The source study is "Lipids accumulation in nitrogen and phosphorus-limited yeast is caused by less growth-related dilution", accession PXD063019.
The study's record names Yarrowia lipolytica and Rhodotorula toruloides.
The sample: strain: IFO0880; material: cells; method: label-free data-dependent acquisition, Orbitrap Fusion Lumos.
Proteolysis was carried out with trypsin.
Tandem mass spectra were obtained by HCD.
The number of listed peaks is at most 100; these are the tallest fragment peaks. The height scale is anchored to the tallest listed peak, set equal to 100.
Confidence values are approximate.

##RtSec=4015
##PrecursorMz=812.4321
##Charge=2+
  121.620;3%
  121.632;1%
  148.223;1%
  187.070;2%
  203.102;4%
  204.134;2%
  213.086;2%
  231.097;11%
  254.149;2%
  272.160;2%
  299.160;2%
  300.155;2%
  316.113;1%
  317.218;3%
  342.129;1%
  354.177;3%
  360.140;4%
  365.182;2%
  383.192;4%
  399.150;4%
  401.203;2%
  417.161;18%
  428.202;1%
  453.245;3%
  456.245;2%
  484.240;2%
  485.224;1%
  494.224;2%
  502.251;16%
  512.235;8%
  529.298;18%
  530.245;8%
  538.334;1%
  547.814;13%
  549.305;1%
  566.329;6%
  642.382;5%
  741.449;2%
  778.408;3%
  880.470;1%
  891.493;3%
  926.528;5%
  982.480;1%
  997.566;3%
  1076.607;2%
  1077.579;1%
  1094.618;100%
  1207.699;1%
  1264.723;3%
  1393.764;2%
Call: TEEGIPAGQVLPDLGK
ID confidence: 99%
Modified residues: none
Explained intensity: 88%
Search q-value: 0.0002
Precursor neutral mass: 1622.850 Da
Residues the ladder does not order: T1-E2, G8-Q9, P12-D13, G15-K16
Peak labels:
204.13,y2
317.22,y3
529.30,y5
642.38,y6
741.45,y7
926.53,y9
997.57,y10
1094.62,y11
547.81,y11(2+)
1207.70,y12
1264.72,y13
1393.76,y14
231.10,b2
360.14,b3
417.16,b4
530.25,b5
982.48,b10
1076.61,y11-H2O
213.09,b2-H2O
342.13,b3-H2O
399.15,b4-H2O
512.24,b5-H2O
203.10,a2
502.25,a5
187.07,int EG
300.16,int EGI
316.11,int EEG
354.18,int PAGQ
383.19,int PDLG
453.25,int PAGQV
566.33,int PAGQVL